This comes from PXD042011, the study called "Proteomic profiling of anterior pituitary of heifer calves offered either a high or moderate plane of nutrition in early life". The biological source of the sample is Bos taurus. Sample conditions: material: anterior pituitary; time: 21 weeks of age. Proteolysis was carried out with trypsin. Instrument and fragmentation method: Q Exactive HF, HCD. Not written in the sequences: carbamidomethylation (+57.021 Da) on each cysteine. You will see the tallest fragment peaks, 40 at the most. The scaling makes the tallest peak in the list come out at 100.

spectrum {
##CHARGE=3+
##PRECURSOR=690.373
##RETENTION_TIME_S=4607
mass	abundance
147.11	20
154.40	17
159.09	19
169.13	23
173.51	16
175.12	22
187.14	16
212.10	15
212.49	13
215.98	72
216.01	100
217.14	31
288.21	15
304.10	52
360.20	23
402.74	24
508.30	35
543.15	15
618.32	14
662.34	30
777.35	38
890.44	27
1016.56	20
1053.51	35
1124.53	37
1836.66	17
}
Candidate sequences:
  TLRHPNILAYIDGLETDK (90%)
PTMs: none
Chemical formula: C92H149N25O29
Monoisotopic mass: 2068.0953 Da
Species: Bos taurus
Neutral mass: 2068.097 Da
Annotated peaks: 147.11 (y1), 187.14 (a2), 360.20 (b6^2), 508.30 (b4), 662.34 (y6), 777.35 (y7), 890.44 (y8), 1053.51 (y9), 1124.53 (y10)